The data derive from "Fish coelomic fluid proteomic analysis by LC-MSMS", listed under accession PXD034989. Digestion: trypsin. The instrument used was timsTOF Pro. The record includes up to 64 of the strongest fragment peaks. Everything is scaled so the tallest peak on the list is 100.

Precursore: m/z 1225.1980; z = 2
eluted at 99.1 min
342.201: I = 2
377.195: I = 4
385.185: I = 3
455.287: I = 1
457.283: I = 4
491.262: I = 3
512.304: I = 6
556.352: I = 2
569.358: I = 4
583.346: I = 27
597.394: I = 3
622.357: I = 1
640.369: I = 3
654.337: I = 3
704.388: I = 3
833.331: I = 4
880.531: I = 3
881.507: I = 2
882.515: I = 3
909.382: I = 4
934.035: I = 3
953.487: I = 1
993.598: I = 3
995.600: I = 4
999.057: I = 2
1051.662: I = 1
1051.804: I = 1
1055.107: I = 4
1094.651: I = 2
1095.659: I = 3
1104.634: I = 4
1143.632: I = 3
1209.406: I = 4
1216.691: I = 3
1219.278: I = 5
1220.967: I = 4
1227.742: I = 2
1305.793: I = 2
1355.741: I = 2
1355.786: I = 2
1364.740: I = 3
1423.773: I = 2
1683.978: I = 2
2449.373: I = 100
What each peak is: 704.388 (y6), 1355.741 (y12), 934.035 (y17++), 342.201 (b3 +LEV), 455.287 (b4 +L), 583.346 (b5 +Q), 880.531 (b8 +PSL), 993.598 (b9 +L), 1094.651 (b10 +T), 1216.691 (precursor-NH3++)
First choice: LEVLQPSLLTPLVDLNTLDLSR, probability 90%
PTMs: none; Calculated monoisotopic mass: 2448.3839 Da; Precursor error: -1.0 ppm; Bonds covered: 7 of 21; Precursor neutral mass: 2448.381 Da; Order not shown by the fragments: L1-V3, P6-L8, P11-N16, T17-R22